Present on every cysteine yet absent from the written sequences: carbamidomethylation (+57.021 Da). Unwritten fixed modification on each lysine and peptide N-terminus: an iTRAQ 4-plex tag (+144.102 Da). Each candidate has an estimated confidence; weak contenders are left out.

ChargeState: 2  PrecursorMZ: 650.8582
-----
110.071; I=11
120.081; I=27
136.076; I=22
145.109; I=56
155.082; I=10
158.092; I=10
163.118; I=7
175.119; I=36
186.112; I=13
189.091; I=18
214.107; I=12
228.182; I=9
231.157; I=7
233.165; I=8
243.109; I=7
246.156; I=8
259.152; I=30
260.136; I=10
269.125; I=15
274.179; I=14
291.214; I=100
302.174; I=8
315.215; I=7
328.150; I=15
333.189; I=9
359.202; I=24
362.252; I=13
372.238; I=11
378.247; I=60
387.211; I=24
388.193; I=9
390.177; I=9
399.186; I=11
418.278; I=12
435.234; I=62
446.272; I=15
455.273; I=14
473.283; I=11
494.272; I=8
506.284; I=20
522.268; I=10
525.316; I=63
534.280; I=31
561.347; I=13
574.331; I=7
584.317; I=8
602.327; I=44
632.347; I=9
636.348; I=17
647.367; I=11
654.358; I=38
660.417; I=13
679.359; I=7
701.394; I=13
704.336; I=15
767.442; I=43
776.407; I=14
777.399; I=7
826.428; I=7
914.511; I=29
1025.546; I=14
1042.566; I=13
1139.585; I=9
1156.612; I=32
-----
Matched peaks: 120.081 imm(F); 145.109 whole tag; 231.157 a1; 259.152 b1; 291.214 y1; 378.247 y2; 387.211 b2; 506.284 a3; 525.316 y3; 534.280 b3; 636.348 y4-H2O; 647.367 b4; 654.358 y4; 767.442 y5; 776.407 b5; 914.511 y6; 1025.546 y7-NH3; 1042.566 y7
Top hit: NQFLEFSK, almost certain, 99%
Modified residues: only the fixed ones | Theoretical neutral mass: 1299.7067 Da | Bond coverage: 7 of 7 | Neutral mass: 1299.702 Da | Order not shown by the fragments: none

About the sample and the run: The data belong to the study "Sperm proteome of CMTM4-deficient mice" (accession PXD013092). The sample is from Mus musculus. The sample: material: sperm; itraq mix: Cmtm4 knockout and wild type. Protease for the digest: trypsin. Spectrometer: Q Exactive.